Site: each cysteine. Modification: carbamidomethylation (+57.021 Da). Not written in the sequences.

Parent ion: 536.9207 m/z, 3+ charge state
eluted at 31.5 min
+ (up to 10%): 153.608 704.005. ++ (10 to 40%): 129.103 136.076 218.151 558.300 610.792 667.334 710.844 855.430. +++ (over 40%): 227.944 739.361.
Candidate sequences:
* MGSIFDREDQASPR (prob. 90%)
Theoretical neutral mass: 1607.7362 Da | Error: +2.5 ppm | Matched intensity: 38% | Backbone bonds with an ion: 5 of 13 | Stretches of unproven order: F5-D9, Q10-R14
Peaks accounted for: y5 (558.300) | y10 2+ (610.792) | y11 2+ (667.334) | y12 2+ (710.844) | y13 2+ (739.361)

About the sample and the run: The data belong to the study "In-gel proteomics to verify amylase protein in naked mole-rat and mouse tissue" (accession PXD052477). The study's record names Mus musculus and Heterocephalus glaber. Digestion protease: trypsin. MS2 spectra: HCD, acquired on Orbitrap Exploris 480.